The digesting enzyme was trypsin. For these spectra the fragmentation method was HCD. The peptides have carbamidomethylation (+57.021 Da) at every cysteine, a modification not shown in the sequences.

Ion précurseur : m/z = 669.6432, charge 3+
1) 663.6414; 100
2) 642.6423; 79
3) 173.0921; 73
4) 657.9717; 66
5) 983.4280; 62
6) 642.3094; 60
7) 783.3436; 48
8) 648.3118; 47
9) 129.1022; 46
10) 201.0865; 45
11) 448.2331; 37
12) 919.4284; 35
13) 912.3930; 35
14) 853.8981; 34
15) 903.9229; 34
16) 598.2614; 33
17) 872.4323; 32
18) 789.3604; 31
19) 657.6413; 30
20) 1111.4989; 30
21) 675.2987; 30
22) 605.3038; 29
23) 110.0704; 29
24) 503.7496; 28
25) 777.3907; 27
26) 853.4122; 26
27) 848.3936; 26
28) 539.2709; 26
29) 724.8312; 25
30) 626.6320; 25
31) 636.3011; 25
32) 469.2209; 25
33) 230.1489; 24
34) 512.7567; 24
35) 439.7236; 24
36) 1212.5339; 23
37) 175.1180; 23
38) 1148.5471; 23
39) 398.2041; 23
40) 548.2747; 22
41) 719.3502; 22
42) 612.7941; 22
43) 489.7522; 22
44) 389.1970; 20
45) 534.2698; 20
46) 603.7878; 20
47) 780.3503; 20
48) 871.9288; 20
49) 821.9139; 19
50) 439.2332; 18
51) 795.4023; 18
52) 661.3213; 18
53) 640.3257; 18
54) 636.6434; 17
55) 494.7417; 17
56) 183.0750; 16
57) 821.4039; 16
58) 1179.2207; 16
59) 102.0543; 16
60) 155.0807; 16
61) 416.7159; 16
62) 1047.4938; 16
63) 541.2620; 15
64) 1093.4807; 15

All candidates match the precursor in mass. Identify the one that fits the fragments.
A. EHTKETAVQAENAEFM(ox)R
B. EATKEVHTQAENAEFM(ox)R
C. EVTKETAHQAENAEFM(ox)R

(B)

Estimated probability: 99%
Fragment matches:
- 175.1180: y_1
- 469.2209: y_3
- 598.2614: y_4
- 783.3436: y_6
- 912.3930: y_7
- 983.4280: y_8
- 1111.4989: y_9
- 1212.5339: y_10
- 675.2987: y_11(2+)
- 724.8312: y_12(2+)
- 789.3604: y_13(2+)
- 853.4122: y_14(2+)
- 903.9229: y_15(2+)
- 626.6320: y_16(3+)
- 201.0865: b_2
- 795.4023: b_7
- 398.2041: b_7(2+)
- 512.7567: b_9(2+)
- 548.2747: b_10(2+)
- 612.7941: b_11(2+)
- 534.2698: y_4-CH4SO
- 605.3038: y_5-CH4SO
- 719.3502: y_6-CH4SO
- 848.3936: y_7-CH4SO
- 919.4284: y_8-CH4SO
- 1093.4807: y_9-H2O
- 780.3503: y_13-H2O(2+)
- 821.4039: y_14-CH4SO(2+)
- 871.9288: y_15-CH4SO(2+)
- 183.0750: b_2-H2O
- 541.2620: b_5-H2O
- 640.3257: b_6-H2O
- 777.3907: b_7-H2O
- 389.1970: b_7-H2O(2+)
- 439.7236: b_8-H2O(2+)
- 503.7496: b_9-H2O(2+)
- 539.2709: b_10-H2O(2+)
- 603.7878: b_11-H2O(2+)
- 102.0543: a_1
- 173.0921: a_2
- 648.3118: prec-CH4SO(3+)
- 663.6414: prec-H2O(3+)
- 230.1489: int TK
- 110.0704: immonium H
- 872.4323: y_15-CH4SO(2+) M+1